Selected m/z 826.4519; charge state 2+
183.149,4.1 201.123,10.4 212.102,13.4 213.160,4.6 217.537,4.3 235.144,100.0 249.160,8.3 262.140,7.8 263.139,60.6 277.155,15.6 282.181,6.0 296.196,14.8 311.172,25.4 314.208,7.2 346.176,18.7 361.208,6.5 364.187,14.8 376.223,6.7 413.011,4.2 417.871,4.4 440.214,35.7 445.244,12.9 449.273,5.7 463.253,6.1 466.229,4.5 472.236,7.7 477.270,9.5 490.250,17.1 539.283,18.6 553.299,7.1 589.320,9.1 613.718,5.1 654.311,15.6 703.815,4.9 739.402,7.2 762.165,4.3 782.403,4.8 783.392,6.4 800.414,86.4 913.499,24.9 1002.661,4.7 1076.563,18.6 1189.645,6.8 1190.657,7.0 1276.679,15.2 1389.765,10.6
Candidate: YVLSLYLPNVEVDK
ID confidence: 99%
PTMs: none; Calculated mass: 1650.8869 Da; Precursor error: +1.4 ppm; Measured neutral mass: 1650.889 Da
Peak labels: int(LS) (201.123), int(PN) (212.102), int(VL) (213.160), a2 (235.144), int(LY-CO) (249.160), y2 (262.140), b2 (263.139), int(LY) (277.155), int(LSL-H2O) (296.196), int(PNV) (311.172), int(LSL) (314.208), int(SLY-H2O) (346.176), y3 (361.208), int(SLY) (364.187), b3 (376.223), int(PNVE) (440.214), b4-H2O (445.244), b4 (463.253), y4-H2O (472.236), int(LSLY) (477.270), y4 (490.250), int(PNVEV) (539.283), y5 (589.320), int(PNVEVD) (654.311), b6 (739.402), y7-H2O (782.403), y7-NH3 (783.392), y7 (800.414), y8 (913.499), y9 (1076.563), y10 (1189.645), y10 M+1 (1190.657), y11 (1276.679), y12 (1389.765)

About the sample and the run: Sample species: Chlorobaculum tepidum TLS. Sample details: material: whole cell lysate; time: 40 hours post incubation. Protease for the digest: trypsin. Spectra were acquired by HCD fragmentation.